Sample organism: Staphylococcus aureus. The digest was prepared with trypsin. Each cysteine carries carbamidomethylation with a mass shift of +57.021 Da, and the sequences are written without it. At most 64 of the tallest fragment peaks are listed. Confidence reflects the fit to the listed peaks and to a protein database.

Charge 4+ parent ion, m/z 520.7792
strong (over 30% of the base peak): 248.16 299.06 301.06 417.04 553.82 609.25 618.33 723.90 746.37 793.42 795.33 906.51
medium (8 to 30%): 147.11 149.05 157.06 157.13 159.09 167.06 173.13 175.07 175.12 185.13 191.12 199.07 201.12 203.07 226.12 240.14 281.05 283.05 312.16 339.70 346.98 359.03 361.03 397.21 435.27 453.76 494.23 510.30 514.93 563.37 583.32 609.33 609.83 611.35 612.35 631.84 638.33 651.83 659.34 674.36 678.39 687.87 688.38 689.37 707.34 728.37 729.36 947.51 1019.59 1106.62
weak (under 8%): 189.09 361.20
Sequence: SDIKTNSVESLLDDKFIR
Conf.: 0.99
Not ruled out: none in contention
PTMs: none | Elemental formula: C90H150N24O32 | Theoretical neutral mass: 2079.0848 Da | Bonds covered: 12 of 17 | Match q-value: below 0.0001 | Taxon: Staphylococcus aureus | Order taken from the database: S1-D2, I3-N6, F16-I17
What each peak is: 175.07 -> a2, 175.12 -> y1, 203.07 -> b2, 339.70 -> y5(2+), 397.21 -> y6(2+), 435.27 -> y3, 453.76 -> y7(2+), 510.30 -> y8(2+), 553.82 -> y9(2+), 563.37 -> y4, 609.33 -> y10-H2O(2+), 618.33 -> y10(2+), 659.34 -> b6, 678.39 -> y5, 728.37 -> b7-H2O, 746.37 -> b7, 793.42 -> y6, 906.51 -> y7, 1019.59 -> y8, 1106.62 -> y9